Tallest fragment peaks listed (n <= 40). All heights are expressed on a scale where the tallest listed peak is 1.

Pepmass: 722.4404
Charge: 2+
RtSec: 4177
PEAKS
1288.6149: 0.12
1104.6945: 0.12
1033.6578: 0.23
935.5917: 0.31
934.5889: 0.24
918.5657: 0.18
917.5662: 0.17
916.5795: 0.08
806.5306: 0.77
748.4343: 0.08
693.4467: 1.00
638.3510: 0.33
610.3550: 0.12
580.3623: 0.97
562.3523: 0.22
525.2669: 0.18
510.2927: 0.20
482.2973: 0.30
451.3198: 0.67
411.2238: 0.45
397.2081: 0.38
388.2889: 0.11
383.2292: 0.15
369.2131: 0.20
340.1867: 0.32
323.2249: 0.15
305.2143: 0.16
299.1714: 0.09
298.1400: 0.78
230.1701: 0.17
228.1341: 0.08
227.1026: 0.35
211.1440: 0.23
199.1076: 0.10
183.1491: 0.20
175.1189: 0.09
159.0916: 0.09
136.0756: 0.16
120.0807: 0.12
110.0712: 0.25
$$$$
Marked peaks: y1 = 451.32, y2 = 580.36, y3 = 693.45, y4 = 806.53, y5 = 934.59, y6 = 1033.66, y7 = 1104.69, b2 = 211.14, b3 = 340.19, b4 = 411.22, b5 = 510.29, b6 = 638.35, y2-H2O = 562.35, y5-H2O = 916.58, y5-NH3 = 917.57, a2 = 183.15, a4 = 383.23, a5 = 482.30, a6 = 610.36, internal-PE-CO = 199.11, internal-PE = 227.10, internal-VQ = 228.13, internal-PEA = 298.14, internal-AVQ = 299.17, internal-PEAV = 397.21, internal-PEAVQ = 525.27, intact tag = 305.21, y5-NH3 M+1 = 918.57
Candidate: LPEAVQLIEK[TMTpro]
Confidence: 99%
Lower-ranked matches: nothing close
Elemental formula: C60[13C]7H115N13[15N]2O19; Calculated mass: 1442.8669 Da; Bond coverage: 8 of 9; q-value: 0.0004; Observed mass: 1442.866 Da; Order taken from the database: L1-P2

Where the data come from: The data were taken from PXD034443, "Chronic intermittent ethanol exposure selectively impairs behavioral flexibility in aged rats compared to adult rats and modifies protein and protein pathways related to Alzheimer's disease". The specimen is from Rattus norvegicus. Sample conditions: material: hippocampus; time: young adult (8 weeks old at start); tmt mix: ethanol gavage and water gavage rats; fraction: 20. Enzyme: trypsin. Acquired on Q Exactive HF.